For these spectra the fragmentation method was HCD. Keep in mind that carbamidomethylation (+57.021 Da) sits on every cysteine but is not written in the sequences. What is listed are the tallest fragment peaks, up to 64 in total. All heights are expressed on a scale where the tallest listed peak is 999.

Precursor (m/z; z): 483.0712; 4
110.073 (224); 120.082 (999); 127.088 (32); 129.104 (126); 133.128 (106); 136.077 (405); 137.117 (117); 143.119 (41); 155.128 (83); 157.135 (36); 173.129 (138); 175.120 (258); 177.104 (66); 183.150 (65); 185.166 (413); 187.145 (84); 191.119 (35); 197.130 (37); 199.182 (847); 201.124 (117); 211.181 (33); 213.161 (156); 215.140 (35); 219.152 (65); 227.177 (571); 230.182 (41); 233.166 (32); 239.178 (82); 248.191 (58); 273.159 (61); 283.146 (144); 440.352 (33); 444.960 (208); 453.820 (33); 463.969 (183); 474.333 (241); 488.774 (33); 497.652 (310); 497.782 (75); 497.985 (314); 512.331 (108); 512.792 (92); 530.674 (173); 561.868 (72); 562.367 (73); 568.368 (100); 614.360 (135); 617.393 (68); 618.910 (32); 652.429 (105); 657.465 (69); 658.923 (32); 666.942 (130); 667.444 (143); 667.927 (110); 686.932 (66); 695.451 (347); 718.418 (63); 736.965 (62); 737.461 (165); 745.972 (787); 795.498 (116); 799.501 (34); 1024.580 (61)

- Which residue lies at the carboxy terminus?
  It is arginine (R).

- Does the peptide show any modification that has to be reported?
  No, none to report.

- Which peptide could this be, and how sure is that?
  LLLVTGPLVLNRVPLRR
Chance of being right: 99%

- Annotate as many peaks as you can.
  internal VT-CO = 173.129 | y1 = 175.120 | internal LV-CO = 185.166 | internal VP = 197.130 | a2 = 199.182 | internal VT = 201.124 | internal LV = 213.161 | b2 = 227.177 | y11+++ = 444.960 | y12+++ = 463.969 | y13+++ = 497.652 | y13+++ 13C = 497.985 | y8++ = 512.331 | y14+++ = 530.674 | y9++ = 561.868 | y9++ 13C = 562.367 | y15+++ = 568.368 | y11++ = 666.942 | y11++ 13C = 667.444 | y12-NH3++ = 686.932 | y12++ = 695.451 | y13-H2O++ = 736.965 | y13-NH3++ = 737.461 | y13++ = 745.972

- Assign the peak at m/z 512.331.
  That peak, m/z 512.331, is y8++: the last 8 residues (LNRVPLRR), charge 2+.